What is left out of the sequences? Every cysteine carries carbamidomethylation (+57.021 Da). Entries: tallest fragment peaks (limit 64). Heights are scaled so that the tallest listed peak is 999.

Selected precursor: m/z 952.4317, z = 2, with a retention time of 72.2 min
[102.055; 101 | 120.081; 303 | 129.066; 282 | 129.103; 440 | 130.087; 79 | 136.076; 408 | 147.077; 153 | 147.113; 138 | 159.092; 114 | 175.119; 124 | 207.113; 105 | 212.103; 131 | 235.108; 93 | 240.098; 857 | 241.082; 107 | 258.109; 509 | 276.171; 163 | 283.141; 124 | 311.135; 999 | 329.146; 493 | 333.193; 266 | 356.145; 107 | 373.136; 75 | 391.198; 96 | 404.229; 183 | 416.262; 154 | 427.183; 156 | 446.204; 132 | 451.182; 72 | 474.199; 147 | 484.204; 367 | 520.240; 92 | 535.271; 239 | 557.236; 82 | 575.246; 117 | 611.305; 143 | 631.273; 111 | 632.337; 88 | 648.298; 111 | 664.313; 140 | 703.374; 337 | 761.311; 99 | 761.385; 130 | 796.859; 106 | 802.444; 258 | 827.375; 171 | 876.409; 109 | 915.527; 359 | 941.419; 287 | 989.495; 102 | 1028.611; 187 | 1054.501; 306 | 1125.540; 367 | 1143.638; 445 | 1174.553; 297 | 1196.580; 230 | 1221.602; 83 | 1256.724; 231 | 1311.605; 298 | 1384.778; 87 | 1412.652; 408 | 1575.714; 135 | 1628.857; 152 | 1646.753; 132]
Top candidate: EQAYTDAALNYEMAWK (prob. 99%)
Mods: none | Calculated mass: 1902.8458 Da | Explained intensity: 58% | Taxon: Homo sapiens | Measured neutral mass: 1902.849 Da | Order not fixed by the main ion series: E1-Q2
Fragment ions: 102.06 -> a1, 129.10 -> y1-H2O, 130.09 -> y1-NH3, 136.08 -> imm. Y, 147.11 -> y1, 159.09 -> imm. W, 207.11 -> AY-CO internal, 235.11 -> AY internal, 240.10 -> b2-H2O, 241.08 -> b2-NH3, 258.11 -> b2, 311.14 -> b3-H2O, 329.15 -> b3, 333.19 -> y2, 404.23 -> y3, 451.18 -> AYTD internal, 474.20 -> b4-H2O, 535.27 -> y4, 575.25 -> b5-H2O, 664.31 -> y5, 761.31 -> b7-H2O, 827.38 -> y6, 941.42 -> y7, 1054.50 -> y8, 1125.54 -> y9, 1196.58 -> y10, 1311.61 -> y11, 1412.65 -> y12, 1575.71 -> y13, 1646.75 -> y14
Likely co-fragmented peptide: FKDEQIDILVATDVAAR (2+, m/z 952.51): 175.12 -> y1, 276.17 -> b2, 391.20 -> b3, 416.26 -> y4, 520.24 -> b4, 632.34 -> y6, 648.30 -> b5, 703.37 -> y7, 761.39 -> b6, 802.44 -> y8, 876.41 -> b7, 915.53 -> y9, 989.50 -> b8, 1028.61 -> y10, 1143.64 -> y11, 1256.72 -> y12, 1384.78 -> y13, 1628.86 -> y15

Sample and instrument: Species: Homo sapiens. Recorded for this sample: material: kidney tissue; method: LC-MS/MS, Q Exactive HF. The sample was digested using trypsin. Spectra were acquired by HCD fragmentation.